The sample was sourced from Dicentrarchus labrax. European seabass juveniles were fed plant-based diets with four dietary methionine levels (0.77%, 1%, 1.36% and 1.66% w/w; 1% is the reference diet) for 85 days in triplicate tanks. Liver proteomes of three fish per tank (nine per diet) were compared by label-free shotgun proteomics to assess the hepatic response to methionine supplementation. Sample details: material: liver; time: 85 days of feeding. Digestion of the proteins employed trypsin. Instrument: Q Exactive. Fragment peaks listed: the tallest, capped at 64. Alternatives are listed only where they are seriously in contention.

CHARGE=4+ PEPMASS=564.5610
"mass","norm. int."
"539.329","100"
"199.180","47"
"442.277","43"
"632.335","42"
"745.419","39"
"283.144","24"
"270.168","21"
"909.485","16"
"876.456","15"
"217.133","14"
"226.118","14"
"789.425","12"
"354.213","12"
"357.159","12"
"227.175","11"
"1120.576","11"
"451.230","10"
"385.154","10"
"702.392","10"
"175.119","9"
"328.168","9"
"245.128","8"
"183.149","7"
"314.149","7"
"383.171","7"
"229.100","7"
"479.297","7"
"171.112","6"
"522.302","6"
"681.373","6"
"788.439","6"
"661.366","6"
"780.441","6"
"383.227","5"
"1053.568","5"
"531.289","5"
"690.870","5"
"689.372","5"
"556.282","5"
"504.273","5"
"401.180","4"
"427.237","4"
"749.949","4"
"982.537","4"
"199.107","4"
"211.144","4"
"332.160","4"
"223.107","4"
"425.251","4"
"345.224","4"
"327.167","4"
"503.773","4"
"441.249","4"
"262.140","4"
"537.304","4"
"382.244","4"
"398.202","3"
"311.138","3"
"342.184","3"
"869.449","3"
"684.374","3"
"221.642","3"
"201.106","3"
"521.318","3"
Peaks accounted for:
  175.119 y1+
  345.224 y3+
  442.277 y4+
  221.642 y4++
  539.329 y5+
  270.168 y5++
  702.392 y6+
  789.425 y7+
  876.456 y8+
  1120.576 y10+
  227.175 b2+
  425.251 y4-NH3+
  522.302 y5-NH3+
  199.180 a2+
  171.112 internal LG
  183.149 internal IP-CO
  211.144 internal IP
  217.133 internal PF-CO
  226.118 internal PQ
  245.128 internal PF
  314.149 internal PFS-H2O
  328.168 internal PMV
  332.160 internal PFS
  354.213 internal PQK
  427.237 internal PMVV
  556.282 internal PMVVE
  681.373 internal PQKPMV
Top candidate: LIPQKPMVVEPFSSYPPLGR 90%
Formula: C106H167N25O27S | Calculated mass: 2254.2184 Da | Cleavages seen: 9 of 19 | Order not shown by the fragments: P3-E10, P11-F12, L18-G19
Probably co-isolated: MPIVGLGTWR (2+), giving b2+ 229.100, b3+ 342.184, b4+ 441.249, y6+ 689.372, y7+ 788.439